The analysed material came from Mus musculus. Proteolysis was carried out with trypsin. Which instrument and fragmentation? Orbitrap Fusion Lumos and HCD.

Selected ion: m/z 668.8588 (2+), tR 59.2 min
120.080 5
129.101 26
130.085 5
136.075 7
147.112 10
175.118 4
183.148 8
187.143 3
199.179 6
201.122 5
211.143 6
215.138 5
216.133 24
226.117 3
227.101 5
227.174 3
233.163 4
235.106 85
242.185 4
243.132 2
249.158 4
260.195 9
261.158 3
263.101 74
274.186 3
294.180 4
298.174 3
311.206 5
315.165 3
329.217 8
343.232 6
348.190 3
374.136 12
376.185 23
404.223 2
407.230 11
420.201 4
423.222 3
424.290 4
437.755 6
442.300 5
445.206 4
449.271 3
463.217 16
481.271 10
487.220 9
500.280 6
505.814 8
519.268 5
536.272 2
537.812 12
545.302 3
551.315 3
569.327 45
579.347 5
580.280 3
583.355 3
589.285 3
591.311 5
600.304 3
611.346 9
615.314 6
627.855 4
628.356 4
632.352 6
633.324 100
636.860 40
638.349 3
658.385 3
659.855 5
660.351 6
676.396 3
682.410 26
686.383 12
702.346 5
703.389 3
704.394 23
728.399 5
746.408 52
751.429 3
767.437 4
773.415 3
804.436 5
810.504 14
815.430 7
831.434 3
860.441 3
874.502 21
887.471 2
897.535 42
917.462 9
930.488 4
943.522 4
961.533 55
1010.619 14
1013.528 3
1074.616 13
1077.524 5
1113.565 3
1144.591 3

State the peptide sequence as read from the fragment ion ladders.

Neutral mass 1335.703 Da (precursor m/z 668.8588, 2+).

The y series is read from the C-terminus and starts from water plus a proton (19.018):
y1 147.112: +128.094 = K
y2 260.195: +113.083 = L/I
y3 407.230: +147.035 = M(+15.99)
y4 536.272: +129.042 = E
y5 633.324: +97.052 = P
y6 746.408: +113.084 = L/I
y7 874.502: +128.094 = K
y8 961.533: +87.031 = S
y9 1074.616: +113.083 = L/I
The gap from the last y ion to the whole peptide (MH+) is 262.09, which corresponds to possibly D + F, or M + M

b ladder, read from the N-terminal end, beginning with a proton (1.007):
b2 263.101: +262.094 = possibly D + F, or M + M
b3 376.185: +113.084 = L/I
b4 463.217: +87.032 = S
b5 591.311: +128.094 = K
b6 704.394: +113.083 = L/I
b8 930.488: +226.094 = possibly E + P
b9 1077.524: +147.036 = M(+15.99)
What is left from the last b ion to MH+ less water: 241.18 = possibly K + L/I

That gives [gap 262.094]LSKLPEM(ox)LK; these steps do not settle the rest. L is written for L/I.

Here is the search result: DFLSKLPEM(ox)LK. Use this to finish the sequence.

262.094 = DF (calculated 262.095)
Its calculated mass is 1335.711 Da, and the precursor gives 1335.703.

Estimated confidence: near certain
Interpreted peaks:
y1: 147.112
y2: 260.195
y3: 407.230
y4: 536.272
y5: 633.324
y6: 746.408
y7: 874.502
y7++: 437.755
y8: 961.533
y8++: 481.271
y9: 1074.616
y9++: 537.812
y10++: 611.346
b2: 263.101
b3: 376.185
b4: 463.217
b5: 591.311
b6: 704.394
b8: 930.488
b9: 1077.524
y1-H2O: 129.101
y1-NH3: 130.085
y2-H2O: 242.185
y3-CH4SO: 343.232
y5-CH4SO: 569.327
y5-H2O: 615.314
y6-CH4SO: 682.410
y6-H2O: 728.399
y7-CH4SO: 810.504
y8-CH4SO: 897.535
y8-H2O: 943.522
y8-CH4SO++: 449.271
y9-CH4SO: 1010.619
y9-CH4SO++: 505.814
y10-CH4SO++: 579.347
b4-H2O: 445.206
b6-H2O: 686.383
b9-CH4SO: 1013.528
a2: 235.106
a3: 348.190
a6: 676.396
p-CH4SO++: 636.860
p-H2O++: 659.855
p-NH3++: 660.351
int. LP-CO: 183.148
int. LS: 201.122
int. LP: 211.143
int. SK: 216.133
int. PE: 227.101
int. FL-CO: 233.163
int. FL: 261.158
int. LSK-H2O: 311.206
int. LSK: 329.217
int. PEM(ox): 374.136
int. LSKL: 442.300
int. LPEM(ox): 487.220
Imm-F: 120.080